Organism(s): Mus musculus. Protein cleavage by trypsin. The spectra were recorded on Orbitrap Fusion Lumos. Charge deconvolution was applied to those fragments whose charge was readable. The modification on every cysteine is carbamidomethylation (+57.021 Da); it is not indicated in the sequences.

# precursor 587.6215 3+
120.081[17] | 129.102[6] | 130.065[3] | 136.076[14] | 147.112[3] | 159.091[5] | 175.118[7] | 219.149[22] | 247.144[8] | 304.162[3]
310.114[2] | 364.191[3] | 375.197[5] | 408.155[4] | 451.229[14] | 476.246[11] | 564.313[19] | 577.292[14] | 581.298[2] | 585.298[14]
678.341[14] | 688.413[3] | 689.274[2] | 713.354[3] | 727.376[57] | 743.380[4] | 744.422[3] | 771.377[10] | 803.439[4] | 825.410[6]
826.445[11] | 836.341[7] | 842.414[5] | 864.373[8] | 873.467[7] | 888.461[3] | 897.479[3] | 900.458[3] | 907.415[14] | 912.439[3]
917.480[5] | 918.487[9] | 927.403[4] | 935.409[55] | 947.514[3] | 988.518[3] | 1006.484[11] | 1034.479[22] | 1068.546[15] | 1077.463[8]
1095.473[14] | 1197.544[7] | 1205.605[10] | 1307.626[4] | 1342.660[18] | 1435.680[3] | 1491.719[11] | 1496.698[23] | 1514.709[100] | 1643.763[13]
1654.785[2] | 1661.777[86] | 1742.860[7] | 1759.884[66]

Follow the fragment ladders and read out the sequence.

A precursor at m/z 587.6215 with charge 3+ means a neutral mass of 1759.843 Da.

y series, read from the C-terminus, beginning at water plus a proton (19.018):
y1 175.118: +156.100 = R
y3 451.229: +276.111 = a gap (could be E + F, in either order)
y4 564.313: +113.084 = L/I
y5 727.376: +163.063 = Y
y6 826.445: +99.069 = V
y7 897.479: +71.034 = A
y9 1068.546: +171.067 = a gap (could be G + N, in either order)
y10 1205.605: +137.059 = H
y11 1342.660: +137.055 = H
y13 1514.709: +172.049 = a gap (could be D + G, in either order)
y14 1661.777: +147.068 = F
Last y -> MH+ (whole peptide): 99.07 = V

Reading from the N-terminal end, the b series starts at a proton (1.007):
b2 247.144: +246.137 = a gap (could be F + V, in either order)
b3 304.162: +57.018 = G
b? 864.373: +560.211 = residues not identified by this step
b? 935.409: +71.036 = A
b? 1034.479: +99.070 = V
b? 1197.544: +163.065 = Y

From b 304.162, y 1342.660 and the neutral mass: 115.04 = D

So far the sequence reads VFGDHH[gap 171.067]AVYL[gap 276.111]R, with masses in place of the unread parts. Leu and Ile weigh the same, so both are written L.

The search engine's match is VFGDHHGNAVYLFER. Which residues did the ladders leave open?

- GN: calculated 171.064, observed 171.067
- FE: calculated 276.111, observed 276.111
Total: 1759.843 Da calculated, 1759.843 Da from the precursor.

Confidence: confident, 99%
Matched peaks:
- 120.081: F immonium
- 136.076: Y immonium
- 175.118: y1
- 219.149: a2
- 247.144: b2
- 304.162: b3
- 310.114: int. GDH
- 364.191: y5²⁺
- 451.229: y3
- 564.313: y4
- 727.376: y5
- 826.445: y6
- 864.373: b8
- 897.479: y7
- 907.415: a9
- 935.409: b9
- 1006.484: a10
- 1034.479: b10
- 1068.546: y9
- 1197.544: b11
- 1205.605: y10
- 1342.660: y11
- 1496.698: y13-H2O
- 1514.709: y13
- 1643.763: y14-H2O
- 1661.777: y14